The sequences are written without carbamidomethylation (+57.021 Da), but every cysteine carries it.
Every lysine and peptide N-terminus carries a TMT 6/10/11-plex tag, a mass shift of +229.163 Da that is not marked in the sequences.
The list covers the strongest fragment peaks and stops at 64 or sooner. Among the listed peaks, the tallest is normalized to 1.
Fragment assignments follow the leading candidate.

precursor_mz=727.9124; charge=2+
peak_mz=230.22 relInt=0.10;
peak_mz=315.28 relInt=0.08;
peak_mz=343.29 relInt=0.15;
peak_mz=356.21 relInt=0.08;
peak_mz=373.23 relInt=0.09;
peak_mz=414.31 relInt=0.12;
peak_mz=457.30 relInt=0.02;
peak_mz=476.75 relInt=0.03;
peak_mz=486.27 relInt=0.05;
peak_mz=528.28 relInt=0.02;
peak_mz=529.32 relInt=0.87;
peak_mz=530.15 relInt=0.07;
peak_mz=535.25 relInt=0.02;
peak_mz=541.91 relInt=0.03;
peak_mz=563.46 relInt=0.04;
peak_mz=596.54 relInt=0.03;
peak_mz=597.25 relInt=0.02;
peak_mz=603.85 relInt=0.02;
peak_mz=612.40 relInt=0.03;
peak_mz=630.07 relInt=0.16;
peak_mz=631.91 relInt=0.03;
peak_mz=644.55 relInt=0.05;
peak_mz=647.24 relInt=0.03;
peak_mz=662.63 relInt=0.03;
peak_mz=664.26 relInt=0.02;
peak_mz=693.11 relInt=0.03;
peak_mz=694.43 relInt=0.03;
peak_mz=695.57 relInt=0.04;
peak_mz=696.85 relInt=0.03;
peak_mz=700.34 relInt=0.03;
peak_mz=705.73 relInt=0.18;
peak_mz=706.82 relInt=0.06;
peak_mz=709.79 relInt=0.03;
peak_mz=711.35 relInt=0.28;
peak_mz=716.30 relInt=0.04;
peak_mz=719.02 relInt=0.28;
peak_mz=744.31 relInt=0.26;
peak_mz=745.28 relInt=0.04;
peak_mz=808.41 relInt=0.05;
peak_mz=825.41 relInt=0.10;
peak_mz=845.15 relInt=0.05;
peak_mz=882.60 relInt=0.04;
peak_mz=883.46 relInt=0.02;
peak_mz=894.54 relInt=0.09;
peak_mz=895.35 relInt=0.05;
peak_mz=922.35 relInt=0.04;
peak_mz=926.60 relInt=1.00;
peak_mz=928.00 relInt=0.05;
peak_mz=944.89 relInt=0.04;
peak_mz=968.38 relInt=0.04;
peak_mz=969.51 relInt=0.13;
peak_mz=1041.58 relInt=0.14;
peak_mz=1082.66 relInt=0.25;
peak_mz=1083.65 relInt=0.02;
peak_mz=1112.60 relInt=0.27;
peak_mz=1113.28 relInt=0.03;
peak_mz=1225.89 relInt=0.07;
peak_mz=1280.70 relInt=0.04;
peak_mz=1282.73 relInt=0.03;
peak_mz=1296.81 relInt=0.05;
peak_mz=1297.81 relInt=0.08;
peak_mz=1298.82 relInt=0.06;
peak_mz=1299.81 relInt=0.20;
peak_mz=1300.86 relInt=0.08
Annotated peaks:
373.23  y3 +PTR
486.27  y4 +L
711.35  y6 +PQ
825.41  y7 +N
926.60  y8 +T
1041.58  y9 +D
1112.60  y10 +A
343.29  b1 +L
414.31  b2 +A
529.32  b3 +D
744.31  b5 +TN
969.51  b7 +PQ
1082.66  b8 +L
1280.70  b10 +PT
597.25  y5-NH3
694.43  y6-NH3
808.41  y7-NH3
612.40  b4-H2O
315.28  a1
719.02  parent-H2O²⁺
530.15  b3 iso1
745.28  b5 iso1
1083.65  b8 iso1
Suggested sequence: LADTNPQLPTR
Reliability: confident, 99%
Monoisotopic mass: 1453.8092 Da; Mass error: +0.7 ppm; Explained intensity: 67%; Backbone bonds with an ion: 8 of 10; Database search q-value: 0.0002; Source protein: Cytoplasmic dynein 2 heavy chain 1 (PAPYR_7168, A0ABQ8UDJ7); Position in protein: 534-544; Taxon: Paratrimastix pyriformis; Precursor neutral mass: 1453.810 Da

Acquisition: Organism(s): Paratrimastix pyriformis. Conditions of this sample: material: cells; tmt channels: differential centrifugation subcellular fractions (LOPIT). The peptides result from digestion with trypsin. These are CID spectra acquired on Orbitrap Fusion. MS2 resolution: low (0.5 m/z tolerance).